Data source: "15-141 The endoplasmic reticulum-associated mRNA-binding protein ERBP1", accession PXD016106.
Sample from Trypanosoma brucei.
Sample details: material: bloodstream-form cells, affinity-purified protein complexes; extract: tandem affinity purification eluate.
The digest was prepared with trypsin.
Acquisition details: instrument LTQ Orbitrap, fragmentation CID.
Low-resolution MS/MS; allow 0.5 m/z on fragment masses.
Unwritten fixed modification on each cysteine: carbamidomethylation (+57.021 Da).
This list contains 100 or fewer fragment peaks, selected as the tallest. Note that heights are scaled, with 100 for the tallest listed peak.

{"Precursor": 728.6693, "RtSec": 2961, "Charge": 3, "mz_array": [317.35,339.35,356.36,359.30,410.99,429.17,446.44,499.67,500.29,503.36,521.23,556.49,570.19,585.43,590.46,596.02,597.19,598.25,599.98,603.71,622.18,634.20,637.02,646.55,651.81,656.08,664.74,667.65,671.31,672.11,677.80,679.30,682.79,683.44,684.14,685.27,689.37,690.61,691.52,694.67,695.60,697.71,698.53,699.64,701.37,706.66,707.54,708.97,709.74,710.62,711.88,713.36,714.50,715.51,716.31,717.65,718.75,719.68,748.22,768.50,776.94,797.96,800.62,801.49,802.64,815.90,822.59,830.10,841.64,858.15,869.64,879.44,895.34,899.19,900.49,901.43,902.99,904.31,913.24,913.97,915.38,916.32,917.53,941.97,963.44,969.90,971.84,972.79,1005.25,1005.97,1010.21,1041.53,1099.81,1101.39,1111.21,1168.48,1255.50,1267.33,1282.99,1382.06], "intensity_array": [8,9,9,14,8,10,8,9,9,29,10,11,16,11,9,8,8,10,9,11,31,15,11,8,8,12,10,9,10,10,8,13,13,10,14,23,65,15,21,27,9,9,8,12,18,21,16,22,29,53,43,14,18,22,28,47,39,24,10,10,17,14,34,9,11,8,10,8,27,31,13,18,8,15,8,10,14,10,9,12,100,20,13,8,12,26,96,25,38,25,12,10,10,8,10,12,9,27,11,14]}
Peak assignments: y3 317.35 | y4 446.44 | y5 503.36 | y7 689.37 | y8 802.64 | y15(2+) 797.96 | b5 590.46 | b10 1168.48 | b14(2+) 776.94 | b15(2+) 841.64 | b18(2+) 969.90 | b19(2+) 1005.25 | y9-17 900.49 | b6-18 701.37 | b7 or y16(2+) 879.44
Peptide: ALELYECMTGVDLGEGEAAR
Probability correct: 90%
Modifications: only the fixed ones | Chemical formula: C91H146N24O34S2 | Calculated mass: 2182.9875 Da | Bond coverage: 10 of 19 | Protein match: Kinesin-like protein (Tb10.61.1750, Q388B7) | Location: 246-265 | Precursor neutral mass: 2182.986 Da | Residues whose order the peaks leave open: A1-Y5, E6-G10, V11-D12